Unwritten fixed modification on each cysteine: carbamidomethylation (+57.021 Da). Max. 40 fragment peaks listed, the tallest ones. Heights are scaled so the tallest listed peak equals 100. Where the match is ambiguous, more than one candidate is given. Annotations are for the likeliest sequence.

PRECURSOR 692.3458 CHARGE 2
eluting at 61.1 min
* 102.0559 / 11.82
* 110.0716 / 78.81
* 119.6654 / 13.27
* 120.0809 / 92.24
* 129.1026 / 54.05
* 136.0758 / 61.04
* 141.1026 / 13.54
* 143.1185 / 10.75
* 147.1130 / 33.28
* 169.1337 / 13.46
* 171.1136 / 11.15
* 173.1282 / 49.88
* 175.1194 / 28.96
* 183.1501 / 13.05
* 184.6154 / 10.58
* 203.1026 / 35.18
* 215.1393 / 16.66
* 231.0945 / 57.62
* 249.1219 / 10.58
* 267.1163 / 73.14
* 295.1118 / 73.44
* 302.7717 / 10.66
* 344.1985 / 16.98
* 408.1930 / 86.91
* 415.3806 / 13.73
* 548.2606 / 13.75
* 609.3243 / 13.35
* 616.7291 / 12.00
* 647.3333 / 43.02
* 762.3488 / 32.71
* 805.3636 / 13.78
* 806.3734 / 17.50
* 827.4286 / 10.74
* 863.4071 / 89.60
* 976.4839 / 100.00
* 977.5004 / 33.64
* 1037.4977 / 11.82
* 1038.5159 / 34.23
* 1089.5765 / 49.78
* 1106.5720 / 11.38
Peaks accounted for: 175.1194 y_1+ +R, 548.2606 y_4+ +QNM, 647.3333 y_5+ +V, 762.3488 y_6+ +D, 863.4071 y_7+ +T, 976.4839 y_8+ +L, 1089.5765 y_9+ +L, 295.1118 b_2+ +M(ox)F, 408.1930 b_3+ +L, 344.1985 b_3-CH4SO+, 267.1163 a_2+, 215.1393 int(LT), 120.0809 imm F
Possible sequences:
  M(ox)FLLTDVQNMR: very likely, 90%
Modifications: oxidation on M1; Chemical formula: C59H98N16O18S2; Error: +6.1 ppm; Matched intensity: 52%; Bond coverage: 7 of 10; Organism: Drosophila melanogaster; Observed mass: 1382.677 Da

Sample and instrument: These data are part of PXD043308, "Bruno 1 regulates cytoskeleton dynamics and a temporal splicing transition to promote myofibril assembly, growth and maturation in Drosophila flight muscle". The sample under study is from Drosophila melanogaster. Conditions of this sample: material: flight muscle. Protein cleavage by trypsin. How were the spectra acquired? On Q Exactive HF, using HCD.